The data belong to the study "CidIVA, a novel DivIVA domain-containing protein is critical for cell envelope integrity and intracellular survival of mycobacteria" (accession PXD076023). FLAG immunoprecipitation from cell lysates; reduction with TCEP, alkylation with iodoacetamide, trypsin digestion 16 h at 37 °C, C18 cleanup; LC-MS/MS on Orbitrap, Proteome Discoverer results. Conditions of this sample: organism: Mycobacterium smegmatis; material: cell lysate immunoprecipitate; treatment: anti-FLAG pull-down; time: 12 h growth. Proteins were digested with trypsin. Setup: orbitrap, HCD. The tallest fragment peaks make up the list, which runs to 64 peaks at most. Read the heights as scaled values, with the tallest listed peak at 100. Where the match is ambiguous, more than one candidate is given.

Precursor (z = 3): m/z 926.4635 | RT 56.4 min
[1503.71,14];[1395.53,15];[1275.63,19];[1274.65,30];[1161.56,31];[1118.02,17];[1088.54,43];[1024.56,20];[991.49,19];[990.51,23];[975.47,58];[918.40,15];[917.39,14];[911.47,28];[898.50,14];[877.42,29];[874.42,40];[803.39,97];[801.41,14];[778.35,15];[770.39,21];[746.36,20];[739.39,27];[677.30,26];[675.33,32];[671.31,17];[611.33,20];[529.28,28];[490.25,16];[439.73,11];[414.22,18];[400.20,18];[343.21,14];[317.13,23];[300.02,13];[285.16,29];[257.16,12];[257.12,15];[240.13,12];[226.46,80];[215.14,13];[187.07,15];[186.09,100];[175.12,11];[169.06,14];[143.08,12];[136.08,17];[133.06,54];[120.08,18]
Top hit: ANVPASMVEYVIMGQVLTAGAGQM[Oxidation]PAR
Estimated confidence: firm, 99%
PTMs: oxidation on M24
Elemental formula: C119H197N33O37S3
Mass error: -0.8 ppm
Share of listed intensity explained: 59%
Bond coverage: 15 of 26
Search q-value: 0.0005
Neutral mass: 2776.369 Da
Explained peaks: y1 = 175.12, y3 = 343.21, y4 = 490.25, y6 = 675.33, y7 = 746.36, y8 = 803.39, y9 = 874.42, y10 = 975.47, y11 = 1088.54, b2 = 186.09, b3 = 285.16, b7 = 671.31, b8 = 770.39, b11 = 1161.56, b12 = 1274.65, y6-CH4SO = 611.33, y8-CH4SO = 739.39, y10-CH4SO = 911.47, y11-CH4SO = 1024.56, b2-NH3 = 169.06, a3 = 257.16, int. LT = 215.14, int. AGQ = 257.12, int. MGQ = 317.13, immonium Y = 136.08